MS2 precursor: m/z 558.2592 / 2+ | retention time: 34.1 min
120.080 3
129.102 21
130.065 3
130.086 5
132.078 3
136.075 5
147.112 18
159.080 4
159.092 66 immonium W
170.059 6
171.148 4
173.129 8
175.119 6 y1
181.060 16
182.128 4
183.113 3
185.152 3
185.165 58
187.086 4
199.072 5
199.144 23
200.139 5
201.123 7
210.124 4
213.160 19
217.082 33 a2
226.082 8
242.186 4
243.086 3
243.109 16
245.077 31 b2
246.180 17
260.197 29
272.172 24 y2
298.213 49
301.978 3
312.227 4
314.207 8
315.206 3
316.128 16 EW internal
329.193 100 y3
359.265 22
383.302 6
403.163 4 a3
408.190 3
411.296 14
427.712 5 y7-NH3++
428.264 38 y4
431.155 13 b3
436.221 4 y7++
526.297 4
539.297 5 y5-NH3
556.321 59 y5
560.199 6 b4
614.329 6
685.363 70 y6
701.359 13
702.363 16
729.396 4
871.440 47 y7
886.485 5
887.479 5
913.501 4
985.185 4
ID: DEWEQVGPR
How sure: 0.99
Competing matches: nothing close
Mods: none
Elemental formula: C48H70N14O17
Calculated mass: 1114.5043 Da
Backbone bonds with an ion: 7 of 8
Precursor neutral mass: 1114.504 Da
Residues the ladder does not order: D1-E2

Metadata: Sample from Homo sapiens. The peptide ions were fragmented by HCD.